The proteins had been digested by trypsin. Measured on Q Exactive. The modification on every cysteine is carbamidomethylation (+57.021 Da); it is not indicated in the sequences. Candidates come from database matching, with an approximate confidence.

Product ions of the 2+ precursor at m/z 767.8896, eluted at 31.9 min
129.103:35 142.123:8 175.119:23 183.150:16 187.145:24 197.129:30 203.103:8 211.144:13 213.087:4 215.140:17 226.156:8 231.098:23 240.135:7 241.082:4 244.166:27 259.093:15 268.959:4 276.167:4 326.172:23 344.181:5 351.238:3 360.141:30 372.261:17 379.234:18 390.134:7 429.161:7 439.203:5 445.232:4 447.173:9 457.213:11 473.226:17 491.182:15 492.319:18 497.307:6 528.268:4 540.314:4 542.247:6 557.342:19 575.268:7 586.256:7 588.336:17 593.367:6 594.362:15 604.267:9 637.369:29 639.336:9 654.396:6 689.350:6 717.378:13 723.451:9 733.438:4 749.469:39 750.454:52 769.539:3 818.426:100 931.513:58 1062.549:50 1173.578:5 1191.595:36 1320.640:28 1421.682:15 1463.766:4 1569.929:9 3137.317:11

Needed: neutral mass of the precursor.
Subtract 1.00728 from the m/z and multiply the result by 2: 1533.765 Da.

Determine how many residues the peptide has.
Peptide length = 13 residues.

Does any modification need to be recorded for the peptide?
No.

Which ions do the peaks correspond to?
y(1)-H2O (129.103), a(2) (187.145), b(2)-H2O (197.129), int. TE-CO (203.103), int. TE-H2O (213.087), b(2) (215.140), y(2)-H2O (226.156), int. TE (231.098), int. EE-H2O (241.082), y(2) (244.166), int. EE (259.093), b(3)-H2O (326.172), b(3) (344.181), int. TEE (360.141), y(3) (372.261), int. EEM (390.134), a(4) (445.232), int. TESE (447.173), b(4) (473.226), int. TEEM (491.182), b(5)-H2O (586.256), y(5) (588.336), b(5) (604.267), y(6) (717.378), y(7) (818.426), y(8) (931.513), y(9) (1062.549), y(10)-H2O (1173.578), y(10) (1191.595), y(11) (1320.640), y(12) (1421.682)

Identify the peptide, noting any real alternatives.
ITEEMITESEKPK
P(correct): 0.99

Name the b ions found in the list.
b2, b3, b4 and b5.

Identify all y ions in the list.
y2, y3, y5, y6, y7, y8, y9, y10, y11 and y12.

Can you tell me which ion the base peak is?
Identity of m/z 818.426: y(7) - the last 7 residues (TESEKPK), charge 1+.